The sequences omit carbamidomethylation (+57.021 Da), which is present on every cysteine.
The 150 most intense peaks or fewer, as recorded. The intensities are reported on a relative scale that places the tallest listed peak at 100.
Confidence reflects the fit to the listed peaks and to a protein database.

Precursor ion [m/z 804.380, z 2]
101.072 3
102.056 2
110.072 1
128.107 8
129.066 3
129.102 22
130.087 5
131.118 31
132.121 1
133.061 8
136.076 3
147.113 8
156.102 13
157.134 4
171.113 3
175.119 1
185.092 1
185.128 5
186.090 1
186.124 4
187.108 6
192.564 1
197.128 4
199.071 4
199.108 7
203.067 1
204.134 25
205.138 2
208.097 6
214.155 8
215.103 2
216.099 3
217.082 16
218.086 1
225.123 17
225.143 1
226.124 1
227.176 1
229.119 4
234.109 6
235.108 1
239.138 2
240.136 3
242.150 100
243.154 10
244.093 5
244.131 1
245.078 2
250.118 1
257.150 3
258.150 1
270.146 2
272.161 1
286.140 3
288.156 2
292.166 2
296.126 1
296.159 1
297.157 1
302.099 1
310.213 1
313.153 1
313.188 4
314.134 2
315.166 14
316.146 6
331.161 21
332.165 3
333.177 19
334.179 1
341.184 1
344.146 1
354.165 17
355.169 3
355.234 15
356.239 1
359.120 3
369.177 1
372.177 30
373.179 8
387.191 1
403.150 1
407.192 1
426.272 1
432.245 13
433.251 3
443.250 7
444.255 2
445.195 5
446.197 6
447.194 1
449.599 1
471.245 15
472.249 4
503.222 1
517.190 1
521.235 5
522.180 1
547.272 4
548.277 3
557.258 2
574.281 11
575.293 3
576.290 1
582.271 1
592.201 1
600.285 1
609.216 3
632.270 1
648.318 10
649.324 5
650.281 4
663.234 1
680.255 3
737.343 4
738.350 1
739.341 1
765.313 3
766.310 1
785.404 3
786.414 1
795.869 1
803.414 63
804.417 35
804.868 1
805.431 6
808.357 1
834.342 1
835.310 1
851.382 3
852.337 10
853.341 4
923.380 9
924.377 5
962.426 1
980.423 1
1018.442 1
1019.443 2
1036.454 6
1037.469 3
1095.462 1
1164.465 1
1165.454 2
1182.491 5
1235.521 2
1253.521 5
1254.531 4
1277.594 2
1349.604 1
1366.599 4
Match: LQIASDENYKDPTN
Confidence: 0.99
Modified residues: none
Calculated monoisotopic mass: 1606.7475 Da
Backbone bonds with an ion: 12 of 13
Protein match: Spectrin alpha chain, non-erythrocytic 1 (SPTAN1, Q13813)
Protein positions: 64-77
Explained peaks:
101.072  imm. Q
102.056  imm. E
133.061  y1
136.076  imm. Y
214.155  a2
216.099  y2-H2O
217.082  y2-NH3
218.086  y2-NH3 M+1
225.123  b2-NH3
226.124  b2-NH3 M+1
234.109  y2
242.150  b2
243.154  b2 M+1
272.161  int(IAS)
313.153  y3-H2O
313.188  int(QIA)
314.134  y3-NH3
331.161  y3
332.165  y3 M+1
341.184  int(KDP)
355.234  b3
356.239  b3 M+1
359.120  int(DEN)
407.192  int(YKD)
426.272  b4
446.197  y4
521.235  int(NYKD)
522.180  int(DENY)
557.258  y5-NH3
574.281  y5
737.343  y6
738.350  y6 M+1
795.869  parent-NH3^2+
851.382  y7
962.426  y8-H2O
980.423  y8
1095.462  y9
1164.465  y10-H2O
1165.454  y10-NH3
1182.491  y10
1235.521  y11-H2O
1253.521  y11
1254.531  y11 M+1
1277.594  b11
1349.604  y12-NH3
1366.599  y12

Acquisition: Organism(s): Homo sapiens. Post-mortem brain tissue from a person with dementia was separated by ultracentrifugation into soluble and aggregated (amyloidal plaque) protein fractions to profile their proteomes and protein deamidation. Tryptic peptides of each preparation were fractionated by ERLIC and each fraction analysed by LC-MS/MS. Sample conditions: run type: fraction series; material: post-mortem brain tissue; clinical group: dementia; fraction: ERLIC fraction 14. Acquired with HCD fragmentation.